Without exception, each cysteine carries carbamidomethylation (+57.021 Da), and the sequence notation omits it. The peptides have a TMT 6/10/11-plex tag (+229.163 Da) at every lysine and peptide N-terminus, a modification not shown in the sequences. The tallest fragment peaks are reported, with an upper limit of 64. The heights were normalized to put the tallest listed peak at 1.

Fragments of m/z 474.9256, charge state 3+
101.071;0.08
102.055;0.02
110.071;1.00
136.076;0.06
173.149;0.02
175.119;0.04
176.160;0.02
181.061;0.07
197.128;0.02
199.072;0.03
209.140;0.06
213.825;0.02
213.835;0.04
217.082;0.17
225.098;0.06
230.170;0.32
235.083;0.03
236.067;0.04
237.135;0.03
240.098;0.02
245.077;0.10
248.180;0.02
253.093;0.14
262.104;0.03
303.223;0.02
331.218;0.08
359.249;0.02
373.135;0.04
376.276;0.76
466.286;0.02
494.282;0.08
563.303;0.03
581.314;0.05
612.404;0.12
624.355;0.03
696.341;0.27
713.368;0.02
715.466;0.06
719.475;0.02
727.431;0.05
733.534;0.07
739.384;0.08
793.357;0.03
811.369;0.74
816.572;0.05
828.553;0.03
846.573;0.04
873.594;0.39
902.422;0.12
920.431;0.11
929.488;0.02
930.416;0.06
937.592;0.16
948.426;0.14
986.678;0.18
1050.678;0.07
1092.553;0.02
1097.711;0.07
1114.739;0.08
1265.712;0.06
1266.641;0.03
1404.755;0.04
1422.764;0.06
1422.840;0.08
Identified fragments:
376.28,y1
612.40,y3
727.43,y4
929.49,y6
1092.55,y7
331.22,b1
494.28,b2
581.31,b3
696.34,b4
811.37,b5
948.43,b6
359.25,y1-NH3
563.30,b3-H2O
793.36,b5-H2O
930.42,b6-H2O
303.22,a1
466.29,a2
920.43,a6
1422.76,parent
209.14,internal HV-CO
225.10,internal DH-CO
237.14,internal HV
253.09,internal DH
110.07,Imm-H
136.08,Imm-Y
230.17,cleaved tag
Shortlist:
1. TYSDDHVK - high, 99%
Formula: C57[13C]8H101N13[15N]2O20
Calculated monoisotopic mass: 1421.7556 Da
Precursor error: -0.5 ppm
Explained intensity: 64%
Bond coverage: 7 of 7
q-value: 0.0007

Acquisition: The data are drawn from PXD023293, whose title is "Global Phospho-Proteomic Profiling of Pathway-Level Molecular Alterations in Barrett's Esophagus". The biological source of the sample is Homo sapiens. Sample details: material: esophageal biopsy; multiplexed: Barrett's esophagus, paired adjacent normal and non-Barrett's control biopsies. Peptides were produced with trypsin as the protease. The instrument used was Q Exactive HF-X. Processing: isotope clusters collapsed and converted to charge 1; other peaks left as measured.